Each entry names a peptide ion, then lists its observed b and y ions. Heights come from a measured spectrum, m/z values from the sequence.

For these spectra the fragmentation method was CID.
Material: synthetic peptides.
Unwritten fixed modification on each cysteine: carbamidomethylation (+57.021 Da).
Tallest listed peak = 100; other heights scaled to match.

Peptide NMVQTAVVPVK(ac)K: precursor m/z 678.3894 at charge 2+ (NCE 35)
246.091 4 b2
317.218 3 y2
345.159 13 b3
356.242 1 y6^2+
416.287 5 y3
442.284 2 y8^2+
473.218 4 b4
513.340 100 y4
555.848 23 y10^2+
574.265 7 b5
605.337 1 b11^2+
612.408 23 y5
621.368 1 y11^2+
645.302 11 b6
711.476 24 y6
744.371 13 b7
782.513 13 y7
843.439 59 b8
883.561 12 y8
940.492 15 b9
1011.620 19 y9
1039.560 3 b10
1110.688 9 y10
1209.666 12 b11

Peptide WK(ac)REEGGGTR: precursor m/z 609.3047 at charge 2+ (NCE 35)
175.119 6 y1
276.167 3 y2
333.188 3 y3
353.162 1 y7^2+
357.192 16 b2
386.193 2 b5^2+
390.210 7 y4
414.704 2 b6^2+
431.212 15 y8^2+
443.214 1 b7^2+
447.231 100 y5
471.725 3 b8^2+
513.293 24 b3
516.265 16 y9^2+
522.249 5 b9^2+
576.274 46 y6
642.336 28 b4
705.316 46 y7
771.378 77 b5
828.400 11 b6
861.417 5 y8
885.421 11 b7
942.443 14 b8
1043.490 23 b9

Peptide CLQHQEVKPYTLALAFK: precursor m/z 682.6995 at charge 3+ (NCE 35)
270.123 1 b4^2+
274.122 3 b2
294.181 4 y2
365.218 3 y3
398.674 2 b6^2+
402.181 4 b3
448.208 1 b7^2+
478.302 4 y4
512.256 44 b8^2+
539.240 6 b4
549.340 8 y5
560.782 6 b9^2+
576.345 19 y10^2+
625.879 14 y11^2+
642.314 4 b10^2+
662.424 9 y6
667.298 8 b5
692.838 2 b11^2+
749.380 3 b12^2+
754.430 10 y13^2+
763.471 19 y7
784.898 4 b13^2+
796.341 30 b6
822.959 29 y14^2+
841.440 7 b14^2+
876.959 16 b15^2+
886.988 25 y15^2+
895.409 59 b7
926.535 9 y8
943.530 2 y16^2+
950.493 7 b16^2+
1023.504 100 b8
1120.557 1 b9
1151.682 3 y10
1250.751 1 y11

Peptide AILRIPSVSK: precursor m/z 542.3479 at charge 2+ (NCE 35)
185.128 5 b2
234.145 37 y2
298.213 2 b3
315.695 1 y6^2+
333.213 7 y3
376.245 2 b7^2+
420.245 5 y4
425.779 5 b8^2+
450.287 15 y8^2+
454.314 27 b4
469.295 6 b9^2+
506.829 7 y9^2+
517.298 35 y5
567.398 31 b5
630.382 8 y6
664.450 4 b6
751.482 16 b7
786.483 6 y7
850.551 100 b8
899.567 20 y8
937.583 49 b9

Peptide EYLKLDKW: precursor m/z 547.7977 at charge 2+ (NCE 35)
205.097 71 y1
293.113 25 b2
324.192 5 b5^2+
333.192 36 y2
345.203 10 y5^2+
381.705 2 b6^2+
401.745 21 y6^2+
406.197 10 b3
445.753 100 b7^2+
448.219 24 y3
483.276 33 y7^2+
534.292 19 b4
561.303 36 y4
647.376 14 b5
689.398 44 y5
762.403 30 b6
802.482 49 y6
890.498 95 b7
965.545 6 y7

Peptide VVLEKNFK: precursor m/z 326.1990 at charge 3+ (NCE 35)
199.144 12 b2
312.228 1 b3
389.727 100 y6^2+
439.261 23 y7^2+
536.319 1 y4